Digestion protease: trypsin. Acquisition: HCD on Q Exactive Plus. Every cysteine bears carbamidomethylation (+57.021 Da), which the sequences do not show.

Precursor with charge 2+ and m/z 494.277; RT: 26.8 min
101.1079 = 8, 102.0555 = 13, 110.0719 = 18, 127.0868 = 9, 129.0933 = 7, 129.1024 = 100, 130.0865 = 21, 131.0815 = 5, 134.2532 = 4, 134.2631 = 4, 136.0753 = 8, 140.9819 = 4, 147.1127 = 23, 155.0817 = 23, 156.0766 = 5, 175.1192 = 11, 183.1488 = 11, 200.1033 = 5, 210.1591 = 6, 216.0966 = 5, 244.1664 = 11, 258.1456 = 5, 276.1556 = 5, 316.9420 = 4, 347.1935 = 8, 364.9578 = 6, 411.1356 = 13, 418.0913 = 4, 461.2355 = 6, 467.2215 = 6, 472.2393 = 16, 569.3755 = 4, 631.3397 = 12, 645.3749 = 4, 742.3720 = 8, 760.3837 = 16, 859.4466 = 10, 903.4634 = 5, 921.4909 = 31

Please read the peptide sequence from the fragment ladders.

The precursor, m/z 494.277 with charge state 2+, has neutral mass 986.539 Da.

Take water plus a proton (19.018) as the start and read the y series from the C-terminus:
y1 147.1127: +128.0949 = K
y2 276.1556: +129.0429 = E
y3 347.1935: +71.0379 = A
y4 461.2355: +114.0420 = N
y6 631.3397: +170.1042 = possibly A + V, or G + L/I
y7 760.3837: +129.0440 = E
y8 859.4466: +99.0629 = V
Interval from the last y ion to the full peptide (MH+): 128.10 = K

These singly charged ions give only part of the sequence: KVE{170.1042}NAEK.

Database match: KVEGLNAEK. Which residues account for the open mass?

GL accounts for the 170.1042 gap (calc. 170.106).
Calculated mass 986.540 Da; observed 986.539 Da.

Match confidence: high
Identified fragments: 147.11 y1 +K, 276.16 y2 +E, 347.19 y3 +A, 461.24 y4 +N, 631.34 y6 +GL, 760.38 y7 +E, 859.45 y8 +V, 129.10 y1-H2O, 130.09 y1-NH3, 258.15 y2-H2O, 742.37 y7-H2O, 210.16 b2-H2O, 101.11 a1, 102.06 Imm-E